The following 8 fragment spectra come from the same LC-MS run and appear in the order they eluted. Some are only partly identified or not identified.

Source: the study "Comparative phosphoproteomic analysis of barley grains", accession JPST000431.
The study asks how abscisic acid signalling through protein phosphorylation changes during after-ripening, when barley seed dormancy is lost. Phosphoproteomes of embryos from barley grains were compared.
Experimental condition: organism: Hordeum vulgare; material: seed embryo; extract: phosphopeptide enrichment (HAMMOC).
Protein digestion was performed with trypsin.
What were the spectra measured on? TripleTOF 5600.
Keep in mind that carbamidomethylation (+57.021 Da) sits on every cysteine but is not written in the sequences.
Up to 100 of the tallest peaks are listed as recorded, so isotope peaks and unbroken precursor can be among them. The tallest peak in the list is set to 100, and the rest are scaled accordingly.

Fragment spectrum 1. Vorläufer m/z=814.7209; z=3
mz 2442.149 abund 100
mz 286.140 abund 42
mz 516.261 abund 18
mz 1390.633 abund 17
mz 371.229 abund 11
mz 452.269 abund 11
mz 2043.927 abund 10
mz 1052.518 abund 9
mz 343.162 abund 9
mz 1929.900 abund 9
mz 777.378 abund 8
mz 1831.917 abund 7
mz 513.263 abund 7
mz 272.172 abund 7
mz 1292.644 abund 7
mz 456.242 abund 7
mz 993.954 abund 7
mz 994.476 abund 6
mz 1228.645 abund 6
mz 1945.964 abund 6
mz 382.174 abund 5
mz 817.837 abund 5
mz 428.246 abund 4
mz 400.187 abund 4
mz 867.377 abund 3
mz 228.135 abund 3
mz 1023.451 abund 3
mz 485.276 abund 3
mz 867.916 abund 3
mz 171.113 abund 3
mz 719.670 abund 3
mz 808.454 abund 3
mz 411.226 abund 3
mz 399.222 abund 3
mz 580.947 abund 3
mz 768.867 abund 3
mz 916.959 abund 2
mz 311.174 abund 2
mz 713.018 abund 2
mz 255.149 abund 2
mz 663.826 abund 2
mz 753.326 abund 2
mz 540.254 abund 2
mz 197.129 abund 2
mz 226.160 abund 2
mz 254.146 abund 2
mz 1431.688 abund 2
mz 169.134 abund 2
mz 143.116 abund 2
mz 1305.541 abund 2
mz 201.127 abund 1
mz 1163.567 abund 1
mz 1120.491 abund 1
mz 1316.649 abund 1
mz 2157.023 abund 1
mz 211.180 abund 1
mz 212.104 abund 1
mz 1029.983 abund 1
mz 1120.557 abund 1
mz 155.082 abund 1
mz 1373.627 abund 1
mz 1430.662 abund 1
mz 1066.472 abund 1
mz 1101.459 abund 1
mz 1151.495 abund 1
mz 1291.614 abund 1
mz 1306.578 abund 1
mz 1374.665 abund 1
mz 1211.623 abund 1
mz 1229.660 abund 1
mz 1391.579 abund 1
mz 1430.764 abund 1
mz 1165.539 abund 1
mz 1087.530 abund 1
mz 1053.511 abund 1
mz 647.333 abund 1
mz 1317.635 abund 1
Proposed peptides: {"LGDLGGPVVEDPAAPNSRT[Phospho]PM[Oxidation]PR": "likely, 65%", "LGDLGGPVVEDPAAPNS[Phospho]RTPM[Oxidation]PR": "long shot, 30%"}
The fragments leave the site open.
Peak identities for the first candidate: a2 = 143.116; int(GP) = 155.082; int(PV-CO) = 169.134; b2 = 171.113; int(PV) = 197.129; int(PN) = 212.104; int(LGG) = 228.135; y2-NH3 = 255.149; y2 = 272.172; b3 = 286.140; int(GDLG) = 343.162; a4 = 371.229; b4 = 399.222; a5 = 428.246; b5 = 456.242; b6 = 513.263; y4 = 516.261; y20^3 = 719.670; y13^2 = 753.326; y14-H3PO4^2 = 768.867; b9 = 808.454; y14^2 = 817.837; y15^2 = 867.377; y16-H3PO4^2 = 867.916; y18^2 = 993.954; b11 = 1052.518; y21-H3PO4^2 = 1087.530; y9 = 1151.495; y12-H3PO4 = 1292.644; y12-NH3 = 1373.627; y12 = 1390.633; y17-H3PO4 = 1831.917; y17 = 1929.900; y19-H3PO4 = 1945.964; y19 = 2043.927; y20 = 2157.023; prec = 2442.149

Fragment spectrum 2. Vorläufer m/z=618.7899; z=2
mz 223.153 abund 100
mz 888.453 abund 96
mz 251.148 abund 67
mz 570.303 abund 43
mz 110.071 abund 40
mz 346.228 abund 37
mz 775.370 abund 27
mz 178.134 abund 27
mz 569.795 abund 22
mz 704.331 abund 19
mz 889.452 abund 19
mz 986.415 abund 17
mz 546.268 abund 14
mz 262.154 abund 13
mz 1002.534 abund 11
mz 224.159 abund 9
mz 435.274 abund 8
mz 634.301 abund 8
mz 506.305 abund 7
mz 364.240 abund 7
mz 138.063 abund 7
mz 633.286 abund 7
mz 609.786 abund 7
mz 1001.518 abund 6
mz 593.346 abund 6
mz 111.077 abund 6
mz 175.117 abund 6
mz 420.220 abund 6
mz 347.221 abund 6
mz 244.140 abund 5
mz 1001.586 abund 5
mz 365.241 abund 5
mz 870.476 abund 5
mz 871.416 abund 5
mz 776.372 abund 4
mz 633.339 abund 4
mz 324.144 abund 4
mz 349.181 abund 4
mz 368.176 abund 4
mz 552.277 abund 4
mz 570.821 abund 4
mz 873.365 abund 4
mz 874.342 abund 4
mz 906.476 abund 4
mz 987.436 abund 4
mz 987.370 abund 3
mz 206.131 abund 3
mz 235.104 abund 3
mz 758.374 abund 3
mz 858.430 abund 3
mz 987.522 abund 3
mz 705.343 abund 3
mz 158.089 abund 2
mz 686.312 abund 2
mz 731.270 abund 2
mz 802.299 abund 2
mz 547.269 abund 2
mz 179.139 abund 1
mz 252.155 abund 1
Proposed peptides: {"HILAASGS[Phospho]ASSR": "very likely, 90%", "HILAAS[Phospho]GSASSR": "long shot, 5%"}
The fragments leave the site open.
Theoretical neutral mass: 1235.5660 Da; Precursor error: -0.6 ppm; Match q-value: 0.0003
Peak identities for the first candidate: imm H = 110.071; y1-NH3 = 158.089; y1 = 175.117; a2 = 223.153; a2 isotope = 224.159; y2-H2O = 244.140; b2 = 251.148; y2 = 262.154; b3-H2O = 346.228; y3 = 349.181; b3 = 364.240; y4 = 420.220; b4 = 435.274; b5 = 506.305; y6-H3PO4 = 546.268; y6-H3PO4 isotope = 547.269; prec-H3PO4^2 = 569.795; b6 = 593.346; prec-H2O^2 = 609.786; y7-H3PO4 = 633.286; y8-H3PO4 = 704.331; y7 = 731.270; y9-H3PO4 = 775.370; y9-H3PO4 isotope = 776.372; y8 = 802.299; y10-H3PO4 = 888.453; y10-H3PO4 isotope = 889.452; y10 = 986.415; y11-H3PO4 = 1001.518

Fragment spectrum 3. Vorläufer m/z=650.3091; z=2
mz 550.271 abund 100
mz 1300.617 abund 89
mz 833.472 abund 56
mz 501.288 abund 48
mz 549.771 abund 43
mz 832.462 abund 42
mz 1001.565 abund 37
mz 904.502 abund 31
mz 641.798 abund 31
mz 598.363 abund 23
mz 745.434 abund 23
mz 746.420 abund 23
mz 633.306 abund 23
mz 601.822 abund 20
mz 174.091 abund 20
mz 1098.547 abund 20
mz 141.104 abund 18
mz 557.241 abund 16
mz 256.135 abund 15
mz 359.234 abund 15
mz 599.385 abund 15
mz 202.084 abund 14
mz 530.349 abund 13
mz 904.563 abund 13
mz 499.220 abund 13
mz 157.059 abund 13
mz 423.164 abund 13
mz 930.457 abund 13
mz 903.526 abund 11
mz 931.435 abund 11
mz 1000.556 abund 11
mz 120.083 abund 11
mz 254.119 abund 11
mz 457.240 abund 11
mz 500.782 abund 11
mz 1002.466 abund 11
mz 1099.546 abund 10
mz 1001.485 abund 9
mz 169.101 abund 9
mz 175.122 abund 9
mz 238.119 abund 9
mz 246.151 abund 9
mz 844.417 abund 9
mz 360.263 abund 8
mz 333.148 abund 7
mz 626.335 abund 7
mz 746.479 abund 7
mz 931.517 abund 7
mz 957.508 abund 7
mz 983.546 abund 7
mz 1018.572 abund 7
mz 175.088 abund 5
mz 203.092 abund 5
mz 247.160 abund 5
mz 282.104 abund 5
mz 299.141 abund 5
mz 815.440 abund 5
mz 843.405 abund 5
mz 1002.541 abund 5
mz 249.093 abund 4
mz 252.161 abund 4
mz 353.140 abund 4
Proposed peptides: {"NSPASFS[Phospho]GLLAR": "near certain, 99%"}
Theoretical neutral mass: 1298.6020 Da; Precursor error: +1.3 ppm; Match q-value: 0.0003
Peak identities: imm F = 120.083; a2 = 174.091; y1 = 175.122; b2 = 202.084; y2 = 246.151; b3-NH3 = 282.104; b3 = 299.141; b4-NH3 = 353.140; y3 = 359.234; y10-H3PO4^2 = 500.782; y10^2 = 549.771; y6-H3PO4 = 598.363; prec-NH3^2 = 641.798; y7-H3PO4 = 745.434; y8-H3PO4 = 832.462; y7 = 843.405; y8 = 930.457; y10-H3PO4 = 1000.556; y9 = 1001.485; y10 = 1098.547; y10 isotope = 1099.546

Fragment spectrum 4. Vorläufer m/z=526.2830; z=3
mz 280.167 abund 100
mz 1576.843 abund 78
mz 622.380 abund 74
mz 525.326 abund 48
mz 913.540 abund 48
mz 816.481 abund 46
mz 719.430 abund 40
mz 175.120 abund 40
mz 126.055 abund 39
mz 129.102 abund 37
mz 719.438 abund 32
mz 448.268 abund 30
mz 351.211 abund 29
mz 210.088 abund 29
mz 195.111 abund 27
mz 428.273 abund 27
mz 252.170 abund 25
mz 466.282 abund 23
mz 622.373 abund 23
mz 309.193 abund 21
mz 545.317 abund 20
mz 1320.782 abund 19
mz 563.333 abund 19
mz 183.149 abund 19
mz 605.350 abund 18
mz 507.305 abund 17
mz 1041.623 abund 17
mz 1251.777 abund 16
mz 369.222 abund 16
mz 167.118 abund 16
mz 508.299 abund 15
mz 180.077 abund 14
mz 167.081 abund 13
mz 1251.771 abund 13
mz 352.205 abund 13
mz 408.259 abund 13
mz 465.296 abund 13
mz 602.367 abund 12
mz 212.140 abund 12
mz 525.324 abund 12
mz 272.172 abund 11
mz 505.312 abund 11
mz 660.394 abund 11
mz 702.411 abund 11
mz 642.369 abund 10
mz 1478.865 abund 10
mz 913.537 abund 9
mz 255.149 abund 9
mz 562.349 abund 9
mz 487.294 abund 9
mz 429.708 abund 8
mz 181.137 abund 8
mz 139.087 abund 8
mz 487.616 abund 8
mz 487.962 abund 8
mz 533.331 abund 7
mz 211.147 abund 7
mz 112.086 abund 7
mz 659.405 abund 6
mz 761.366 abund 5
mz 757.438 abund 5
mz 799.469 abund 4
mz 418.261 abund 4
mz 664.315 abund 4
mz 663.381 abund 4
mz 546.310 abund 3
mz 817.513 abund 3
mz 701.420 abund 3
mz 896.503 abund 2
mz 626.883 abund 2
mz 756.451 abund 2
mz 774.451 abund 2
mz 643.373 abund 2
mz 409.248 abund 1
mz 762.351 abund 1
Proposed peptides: {"ASS[Phospho]PLKPPPPPPRR": "likely, 70%", "AS[Phospho]SPLKPPPPPPRR": "long shot, 30%"}
The fragments leave the site open.
Peak identities for the first candidate: imm R-NH3 = 112.086; y1 = 175.120; y3 = 428.273; b8^2 = 429.708; int(PPPR) = 448.268; y4-NH3 = 508.299; int(PPPPR) = 545.317; y5-NH3 = 605.350; y5 = 622.380; int(PPPPPR) = 642.369; int(PPPPPR) isotope = 643.373; b7-H3PO4 = 663.381; b6 = 664.315; y6-NH3 = 702.411; y6 = 719.430; b7 = 761.366; y7-NH3 = 799.469; y7 = 816.481; y8-NH3 = 896.503; y8 = 913.537; y9 = 1041.623; y11 = 1251.771; y12-H3PO4 = 1320.782; prec = 1576.843

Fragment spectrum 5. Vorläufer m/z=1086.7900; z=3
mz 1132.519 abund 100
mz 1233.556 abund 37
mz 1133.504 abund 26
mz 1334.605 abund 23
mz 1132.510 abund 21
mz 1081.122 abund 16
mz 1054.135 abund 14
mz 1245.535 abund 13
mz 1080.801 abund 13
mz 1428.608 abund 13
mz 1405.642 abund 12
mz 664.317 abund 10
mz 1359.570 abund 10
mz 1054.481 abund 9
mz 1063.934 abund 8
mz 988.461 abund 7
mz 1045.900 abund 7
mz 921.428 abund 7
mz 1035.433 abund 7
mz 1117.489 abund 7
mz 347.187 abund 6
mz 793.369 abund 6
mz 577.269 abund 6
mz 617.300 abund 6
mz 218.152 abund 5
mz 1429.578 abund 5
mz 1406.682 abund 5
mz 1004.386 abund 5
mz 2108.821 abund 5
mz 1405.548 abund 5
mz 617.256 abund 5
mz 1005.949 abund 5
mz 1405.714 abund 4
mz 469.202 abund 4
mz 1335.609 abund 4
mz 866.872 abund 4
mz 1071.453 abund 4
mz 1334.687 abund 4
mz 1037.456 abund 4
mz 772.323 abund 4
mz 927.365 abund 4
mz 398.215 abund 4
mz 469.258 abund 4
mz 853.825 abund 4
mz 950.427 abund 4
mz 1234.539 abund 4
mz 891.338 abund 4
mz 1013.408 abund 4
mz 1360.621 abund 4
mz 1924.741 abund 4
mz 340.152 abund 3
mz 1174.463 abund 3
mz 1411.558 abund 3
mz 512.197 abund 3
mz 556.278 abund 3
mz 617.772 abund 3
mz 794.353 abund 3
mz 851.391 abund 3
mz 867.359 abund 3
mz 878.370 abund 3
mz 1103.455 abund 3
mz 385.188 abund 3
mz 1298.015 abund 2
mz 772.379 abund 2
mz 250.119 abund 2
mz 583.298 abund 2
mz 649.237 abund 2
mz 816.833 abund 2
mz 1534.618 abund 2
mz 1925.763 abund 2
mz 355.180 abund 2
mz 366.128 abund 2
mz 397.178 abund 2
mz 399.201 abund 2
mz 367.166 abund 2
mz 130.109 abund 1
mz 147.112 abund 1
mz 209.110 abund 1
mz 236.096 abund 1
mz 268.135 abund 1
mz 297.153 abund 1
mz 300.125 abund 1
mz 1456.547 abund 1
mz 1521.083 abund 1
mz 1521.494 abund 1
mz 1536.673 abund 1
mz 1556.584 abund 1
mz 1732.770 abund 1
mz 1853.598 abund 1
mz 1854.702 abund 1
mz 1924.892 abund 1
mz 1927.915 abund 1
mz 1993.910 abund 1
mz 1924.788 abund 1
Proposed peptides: {"FLHASTDSEEGANS[Phospho]PTEATTPNQESTEEAK": "very likely, 90%", "FLHASTDSEEGANSPT[Phospho]EATTPNQESTEEAK": "long shot, 5%"}
The fragments leave the site open.
Theoretical neutral mass: 3257.3521 Da; Precursor error: -1.2 ppm
Peak identities for the first candidate: y1 = 147.112; y2 = 218.152; y3 = 347.187; y7^2 = 397.178; b3 = 398.215; int(PNQE) = 469.202; b4 = 469.258; b5 = 556.278; y6 = 664.317; y7 = 793.369; b16-H2O^2 = 853.825; b17-H3PO4^2 = 878.370; y8 = 921.428; b17^2 = 927.365; b19-H2O^2 = 1004.386; b19^2 = 1013.408; prec-H3PO4^3 = 1054.135; b20^2 = 1063.934; y20^2 = 1071.453; prec-H2O^3 = 1080.801; prec-NH3^3 = 1081.122; b21-H2O^2 = 1103.455; b10 = 1117.489; y10 = 1132.510; y10 isotope = 1133.504; y11 = 1233.556; b12 = 1245.535; b24^2 = 1298.015; y12 = 1334.605; y12 isotope = 1335.609; b13 = 1359.570; y13 = 1405.642; b14-H3PO4 = 1428.608; b28^2 = 1521.083; y16 = 1732.770; b18 = 1924.741; b20-H2O = 2108.821

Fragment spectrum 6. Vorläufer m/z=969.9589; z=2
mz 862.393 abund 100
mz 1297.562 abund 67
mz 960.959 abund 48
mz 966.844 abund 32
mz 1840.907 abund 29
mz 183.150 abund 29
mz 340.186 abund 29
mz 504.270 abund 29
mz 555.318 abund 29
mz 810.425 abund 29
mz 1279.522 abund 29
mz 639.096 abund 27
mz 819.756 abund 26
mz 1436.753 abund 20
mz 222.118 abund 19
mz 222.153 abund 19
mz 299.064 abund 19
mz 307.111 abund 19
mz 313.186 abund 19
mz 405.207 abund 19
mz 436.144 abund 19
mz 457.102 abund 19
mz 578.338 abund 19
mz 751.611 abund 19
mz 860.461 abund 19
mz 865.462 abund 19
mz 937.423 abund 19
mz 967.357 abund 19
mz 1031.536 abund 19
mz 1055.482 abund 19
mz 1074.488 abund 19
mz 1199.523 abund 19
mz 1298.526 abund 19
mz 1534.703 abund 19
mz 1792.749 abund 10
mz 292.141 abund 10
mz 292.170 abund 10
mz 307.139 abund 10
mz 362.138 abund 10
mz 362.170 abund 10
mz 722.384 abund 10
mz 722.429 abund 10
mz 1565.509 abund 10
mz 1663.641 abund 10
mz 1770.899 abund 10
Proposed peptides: {"SKPIESPAPS[Phospho]PTYVEEK": "toss-up, 55%", "SKPIESPAPSPTY[Phospho]VEEK": "toss-up, 40%"}
The fragments leave the site open.
Peak identities for the first candidate: b3 = 313.186; int(PIE) = 340.186; int(PTY) = 362.170; y4 = 504.270; b5 = 555.318; b7-NH3 = 722.384; b8 = 810.425; y15^2 = 862.393; prec-H2O^2 = 960.959; b10 = 1074.488; y11 = 1297.562; b14-H3PO4 = 1436.753; b14 = 1534.703

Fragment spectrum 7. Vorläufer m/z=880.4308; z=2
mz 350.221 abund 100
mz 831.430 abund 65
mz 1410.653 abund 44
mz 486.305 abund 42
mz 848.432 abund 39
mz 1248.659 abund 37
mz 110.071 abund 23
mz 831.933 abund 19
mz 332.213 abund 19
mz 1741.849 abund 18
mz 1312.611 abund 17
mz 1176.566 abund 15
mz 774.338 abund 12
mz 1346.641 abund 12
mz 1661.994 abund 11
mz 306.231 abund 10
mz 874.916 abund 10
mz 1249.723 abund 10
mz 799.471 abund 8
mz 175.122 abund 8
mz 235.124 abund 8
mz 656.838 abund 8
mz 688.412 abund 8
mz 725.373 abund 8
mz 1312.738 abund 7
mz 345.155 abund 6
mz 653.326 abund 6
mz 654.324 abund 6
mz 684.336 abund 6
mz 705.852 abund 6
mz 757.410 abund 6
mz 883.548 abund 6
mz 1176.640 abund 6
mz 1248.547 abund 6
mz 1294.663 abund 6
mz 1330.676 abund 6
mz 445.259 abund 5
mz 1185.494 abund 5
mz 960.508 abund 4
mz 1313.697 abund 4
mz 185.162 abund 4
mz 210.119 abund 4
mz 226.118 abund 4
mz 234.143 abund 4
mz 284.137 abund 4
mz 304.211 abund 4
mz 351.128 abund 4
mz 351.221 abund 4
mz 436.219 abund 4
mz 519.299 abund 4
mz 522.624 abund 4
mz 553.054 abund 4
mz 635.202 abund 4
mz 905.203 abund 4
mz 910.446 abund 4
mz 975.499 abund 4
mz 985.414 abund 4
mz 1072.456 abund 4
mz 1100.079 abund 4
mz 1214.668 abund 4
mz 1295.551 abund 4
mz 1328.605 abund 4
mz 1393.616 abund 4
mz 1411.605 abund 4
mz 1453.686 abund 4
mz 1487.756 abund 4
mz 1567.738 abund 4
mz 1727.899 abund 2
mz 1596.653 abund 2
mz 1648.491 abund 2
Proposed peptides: {"VLHPQLSGQM[Oxidation]S[Phospho]PLTR": "very likely, 95%", "VLHPQLS[Phospho]GQM[Oxidation]SPLTR": "long shot, 5%"}
The fragments leave the site open.
Theoretical neutral mass: 1758.8488 Da; Precursor error: -1.0 ppm; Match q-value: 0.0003
Peak identities for the first candidate: imm H = 110.071; y1 = 175.122; a2 = 185.162; int(PQ) = 226.118; b3-H2O = 332.213; b3 = 350.221; b3 isotope = 351.221; y4 = 486.305; y12-H3PO4^2 = 656.838; b6 = 688.412; y13-H3PO4^2 = 725.373; prec-H3PO4^2 = 831.430; prec-H3PO4^2 isotope = 831.933; prec-CH4SO^2 = 848.432; b9 = 960.508; y8 = 985.414; y9 = 1072.456; b11-H3PO4 = 1176.566; y12-NH3 = 1393.616; y12 = 1410.653; b14-H3PO4 = 1487.756; b14-H2O = 1567.738

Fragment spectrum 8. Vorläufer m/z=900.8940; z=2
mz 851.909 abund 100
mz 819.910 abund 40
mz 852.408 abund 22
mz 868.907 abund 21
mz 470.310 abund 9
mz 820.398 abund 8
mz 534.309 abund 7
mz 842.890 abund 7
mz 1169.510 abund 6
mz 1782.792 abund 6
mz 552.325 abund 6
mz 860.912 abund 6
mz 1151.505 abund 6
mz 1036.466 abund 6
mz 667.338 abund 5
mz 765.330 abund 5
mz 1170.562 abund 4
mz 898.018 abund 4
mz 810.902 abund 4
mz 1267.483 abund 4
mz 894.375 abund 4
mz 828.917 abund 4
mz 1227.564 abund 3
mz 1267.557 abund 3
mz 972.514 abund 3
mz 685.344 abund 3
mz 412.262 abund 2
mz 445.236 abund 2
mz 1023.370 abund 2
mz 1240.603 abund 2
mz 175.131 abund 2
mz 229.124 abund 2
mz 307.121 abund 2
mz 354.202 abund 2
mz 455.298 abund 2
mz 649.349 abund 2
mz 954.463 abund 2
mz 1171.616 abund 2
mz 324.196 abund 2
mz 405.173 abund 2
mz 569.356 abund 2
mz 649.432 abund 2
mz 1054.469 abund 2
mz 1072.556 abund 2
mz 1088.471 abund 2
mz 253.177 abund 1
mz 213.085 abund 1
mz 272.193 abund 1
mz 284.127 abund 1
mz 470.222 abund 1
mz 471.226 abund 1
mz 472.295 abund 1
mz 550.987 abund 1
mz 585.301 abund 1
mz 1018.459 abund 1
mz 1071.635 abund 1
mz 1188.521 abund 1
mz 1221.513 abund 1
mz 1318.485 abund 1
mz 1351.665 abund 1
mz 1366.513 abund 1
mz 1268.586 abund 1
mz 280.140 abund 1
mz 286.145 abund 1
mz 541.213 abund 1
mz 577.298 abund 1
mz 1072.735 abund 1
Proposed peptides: {"AALRAS[Phospho]DEEEDVM[Oxidation]LR": "near certain, 99%"}
Theoretical neutral mass: 1799.7761 Da; Precursor error: -1.5 ppm; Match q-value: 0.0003
Peak identities: b4 = 412.262; y4-CH4SO = 470.310; y4 = 534.309; b6-H3PO4 = 552.325; b7 = 765.330; prec-H3PO4^2 = 851.909; prec-H3PO4^2 isotope = 852.408; b8 = 894.375; y8-H2O = 1018.459; y8 = 1036.466; b10-H3PO4 = 1054.469; y9 = 1151.505; b11-H3PO4 = 1169.510; b11 = 1267.483; b12-H3PO4 = 1268.586; y10 = 1318.485